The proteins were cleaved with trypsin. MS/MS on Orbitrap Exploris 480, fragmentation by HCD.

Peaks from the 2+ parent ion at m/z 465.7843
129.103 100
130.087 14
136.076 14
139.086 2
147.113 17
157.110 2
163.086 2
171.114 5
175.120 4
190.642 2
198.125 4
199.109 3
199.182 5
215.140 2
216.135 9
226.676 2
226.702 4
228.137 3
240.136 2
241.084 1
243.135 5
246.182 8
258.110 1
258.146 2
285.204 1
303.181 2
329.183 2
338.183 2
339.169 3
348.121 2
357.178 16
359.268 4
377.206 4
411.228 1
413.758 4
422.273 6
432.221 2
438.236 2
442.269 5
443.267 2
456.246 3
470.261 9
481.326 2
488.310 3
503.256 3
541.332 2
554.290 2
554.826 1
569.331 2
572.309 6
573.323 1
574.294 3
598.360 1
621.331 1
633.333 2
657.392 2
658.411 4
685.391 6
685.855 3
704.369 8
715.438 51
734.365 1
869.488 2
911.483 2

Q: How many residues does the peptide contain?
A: Residue count: 9.

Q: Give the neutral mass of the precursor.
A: Result 929.554 Da; calc: (m/z − 1.00728) × 2.

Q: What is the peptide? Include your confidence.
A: SKGGIEIVK (confidence 0.99)

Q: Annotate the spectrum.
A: 129.103 [y1-H2O] | 130.087 [y1-NH3] | 147.113 [y1] | 198.125 [b2-H2O] | 199.109 [b2-NH3] | 216.135 [b2] | 228.137 [internal-GGI] | 246.182 [y2] | 357.178 [internal-GGIE] | 359.268 [y3] | 413.758 [y8-NH3(2+)] | 422.273 [y8(2+)] | 443.267 [b5] | 488.310 [y4] | 554.290 [b6-H2O] | 572.309 [b6] | 657.392 [a7] | 658.411 [y6] | 685.391 [b7] | 715.438 [y7]